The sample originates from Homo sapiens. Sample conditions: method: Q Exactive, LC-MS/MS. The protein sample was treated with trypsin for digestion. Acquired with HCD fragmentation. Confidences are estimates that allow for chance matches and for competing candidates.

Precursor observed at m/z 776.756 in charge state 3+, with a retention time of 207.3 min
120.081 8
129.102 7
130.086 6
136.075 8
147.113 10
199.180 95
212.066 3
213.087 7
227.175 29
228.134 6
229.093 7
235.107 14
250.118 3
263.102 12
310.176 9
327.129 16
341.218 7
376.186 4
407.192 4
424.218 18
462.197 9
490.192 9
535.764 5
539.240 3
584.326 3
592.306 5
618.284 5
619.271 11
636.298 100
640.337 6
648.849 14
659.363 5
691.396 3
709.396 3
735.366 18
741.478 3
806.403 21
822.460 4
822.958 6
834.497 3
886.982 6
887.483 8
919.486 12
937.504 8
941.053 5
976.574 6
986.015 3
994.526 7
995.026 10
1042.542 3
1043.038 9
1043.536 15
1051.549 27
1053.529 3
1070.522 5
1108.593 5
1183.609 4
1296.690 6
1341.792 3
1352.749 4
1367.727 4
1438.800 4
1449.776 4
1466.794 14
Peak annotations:
636.298	y5
199.180	a2
227.175	b2
1051.549	y18²⁺
806.403	y7
424.218	y3
735.366	y6
327.129	PDN internal
1043.536	y18-NH3²⁺+i
648.849	b11²⁺
919.486	y8
619.271	y5-NH3
995.026	y17²⁺+i
147.113	y1
1043.038	y18-NH3²⁺
310.176	y2
490.192	PDNY internal
887.483	y15²⁺+i
136.075	Imm-Y
937.504	y16²⁺
129.102	y1-H2O
341.218	b3
229.093	NN internal
994.526	y17²⁺
213.087	PD internal
886.982	y15²⁺
640.337	b11-NH3²⁺
822.958	y14²⁺+i
1296.690	b11
228.134	IN internal
130.086	y1-NH3
618.284	y5-H2O
659.363	y11²⁺
822.460	y14²⁺
407.192	y3-NH3
1042.542	y18-H2O²⁺
986.015	y17-NH3²⁺
584.326	b10²⁺
539.240	y4
Match: IINNTENLVRELLAVPDNYK - confident, 99%
Mods: none
Formula: C103H170N28O33
Theoretical neutral mass: 2327.2485 Da
Explained intensity: 80%
Taxon: Homo sapiens